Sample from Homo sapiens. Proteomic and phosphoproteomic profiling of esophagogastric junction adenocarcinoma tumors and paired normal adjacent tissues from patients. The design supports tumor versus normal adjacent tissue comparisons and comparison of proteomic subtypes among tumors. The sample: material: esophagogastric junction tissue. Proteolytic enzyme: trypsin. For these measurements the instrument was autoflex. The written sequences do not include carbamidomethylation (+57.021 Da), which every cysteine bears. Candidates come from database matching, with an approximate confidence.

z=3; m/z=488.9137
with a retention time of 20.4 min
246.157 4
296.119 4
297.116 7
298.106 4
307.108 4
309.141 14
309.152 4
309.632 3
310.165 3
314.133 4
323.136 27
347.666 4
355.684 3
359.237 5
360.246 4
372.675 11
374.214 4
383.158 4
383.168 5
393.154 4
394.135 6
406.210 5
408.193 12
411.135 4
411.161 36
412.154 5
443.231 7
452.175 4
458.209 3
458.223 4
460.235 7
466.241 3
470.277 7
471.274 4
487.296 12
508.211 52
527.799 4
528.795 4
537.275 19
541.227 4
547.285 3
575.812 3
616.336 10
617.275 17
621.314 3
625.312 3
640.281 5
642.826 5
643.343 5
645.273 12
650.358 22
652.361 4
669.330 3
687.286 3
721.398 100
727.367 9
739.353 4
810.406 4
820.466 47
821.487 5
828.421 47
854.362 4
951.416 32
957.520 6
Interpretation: QAD[-18.0106]NPHVALYQAR
Reliability: favoured, 75%
Observed mass: 1463.719 Da
Fragment assignments: y2 at 246.157 | b3 at 297.116 | b6-H2O++ at 314.133 | b6++ at 323.136 | b7++ at 372.675 | y3 at 374.214 | a4 at 383.168 | b4-H2O at 393.154 | b4-NH3 at 394.135 | b8++ at 408.193 | b4 at 411.161 | b5 at 508.211 | y9++ at 527.799 | y4 at 537.275 | a6 at 617.275 | b6 at 645.273 | y5 at 650.358 | y6 at 721.398 | y7 at 820.466 | y8 at 957.520